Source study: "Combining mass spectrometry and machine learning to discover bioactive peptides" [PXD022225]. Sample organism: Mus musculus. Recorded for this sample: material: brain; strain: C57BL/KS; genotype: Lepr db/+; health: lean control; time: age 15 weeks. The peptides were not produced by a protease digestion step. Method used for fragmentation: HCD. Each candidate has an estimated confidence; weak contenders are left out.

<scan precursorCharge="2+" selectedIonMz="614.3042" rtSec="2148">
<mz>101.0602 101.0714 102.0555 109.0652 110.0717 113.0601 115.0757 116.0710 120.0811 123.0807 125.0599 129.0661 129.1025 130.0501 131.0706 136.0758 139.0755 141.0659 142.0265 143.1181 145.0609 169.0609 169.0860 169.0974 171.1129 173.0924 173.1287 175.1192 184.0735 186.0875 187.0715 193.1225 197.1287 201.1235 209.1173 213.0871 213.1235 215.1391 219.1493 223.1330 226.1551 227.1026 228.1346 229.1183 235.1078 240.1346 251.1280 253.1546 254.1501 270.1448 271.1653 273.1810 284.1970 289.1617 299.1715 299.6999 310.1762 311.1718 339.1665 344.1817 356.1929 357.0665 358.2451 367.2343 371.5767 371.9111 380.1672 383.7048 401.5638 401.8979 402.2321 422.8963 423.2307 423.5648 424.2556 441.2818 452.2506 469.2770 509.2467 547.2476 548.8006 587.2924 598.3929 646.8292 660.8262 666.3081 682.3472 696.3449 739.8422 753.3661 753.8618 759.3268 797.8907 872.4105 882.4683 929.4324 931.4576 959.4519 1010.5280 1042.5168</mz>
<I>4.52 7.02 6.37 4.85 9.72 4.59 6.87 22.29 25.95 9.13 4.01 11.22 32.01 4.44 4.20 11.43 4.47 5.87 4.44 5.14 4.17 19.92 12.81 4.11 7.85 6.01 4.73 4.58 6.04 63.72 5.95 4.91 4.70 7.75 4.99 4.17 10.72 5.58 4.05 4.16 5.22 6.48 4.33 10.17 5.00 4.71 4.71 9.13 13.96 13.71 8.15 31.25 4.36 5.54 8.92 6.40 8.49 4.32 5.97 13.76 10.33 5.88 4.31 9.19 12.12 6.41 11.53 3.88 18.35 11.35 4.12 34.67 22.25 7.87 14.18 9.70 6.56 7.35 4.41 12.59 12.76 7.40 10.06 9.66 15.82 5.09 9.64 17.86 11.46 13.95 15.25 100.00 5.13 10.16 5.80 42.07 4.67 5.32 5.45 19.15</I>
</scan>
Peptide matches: {"GQLGLPDEENR": "99%"}
Chemical formula: C50H82N16O20; Calculated mass: 1226.5891 Da; Backbone bonds with an ion: 7 of 10; Taxon: Mus musculus; Neutral mass: 1226.594 Da
Peak annotations:
759.3268  y(6)
186.0875  b(2)
929.4324  y(8)
169.0609  b(2)-NH3
1042.5168  y(9)
547.2476  y(4)
380.1672  y(6)++
356.1929  b(4)
872.4105  y(7)
441.2818  a(5)
299.1715  b(3)
469.2770  b(5)
101.0714  imm Q
452.2506  b(5)-NH3
102.0555  imm E
339.1665  b(4)-NH3
289.1617  y(2)
175.1192  y(1)
284.1970  internal LGL